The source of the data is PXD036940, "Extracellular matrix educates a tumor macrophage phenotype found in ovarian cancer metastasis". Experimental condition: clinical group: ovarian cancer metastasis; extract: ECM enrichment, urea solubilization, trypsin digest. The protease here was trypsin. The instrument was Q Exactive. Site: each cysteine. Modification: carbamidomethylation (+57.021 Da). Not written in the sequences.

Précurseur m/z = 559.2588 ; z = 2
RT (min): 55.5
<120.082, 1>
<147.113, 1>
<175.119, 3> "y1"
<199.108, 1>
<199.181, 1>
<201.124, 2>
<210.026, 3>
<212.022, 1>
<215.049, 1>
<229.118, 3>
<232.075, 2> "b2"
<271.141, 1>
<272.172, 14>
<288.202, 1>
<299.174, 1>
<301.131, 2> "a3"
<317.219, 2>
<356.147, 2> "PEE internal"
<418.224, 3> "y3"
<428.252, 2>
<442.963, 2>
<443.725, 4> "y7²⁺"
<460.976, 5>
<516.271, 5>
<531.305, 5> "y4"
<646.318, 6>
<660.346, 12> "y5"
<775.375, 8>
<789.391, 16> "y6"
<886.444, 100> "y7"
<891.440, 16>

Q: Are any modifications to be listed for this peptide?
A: None to report.

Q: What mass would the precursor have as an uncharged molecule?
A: M = (m/z − 1.00728) × 2 = 1116.503 Da.

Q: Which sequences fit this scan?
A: ACPEEIGWR - 0.99

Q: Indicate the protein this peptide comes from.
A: Integrin beta-2 (ITGB2, P05107), residues 245 to 253.

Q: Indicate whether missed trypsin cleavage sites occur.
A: It has none.

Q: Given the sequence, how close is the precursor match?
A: The computed m/z is 559.2584; the error is therefore +0.7 ppm.

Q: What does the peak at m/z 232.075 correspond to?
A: The peak at m/z 232.075 is b2: the first 2 residues (AC), charge 1+.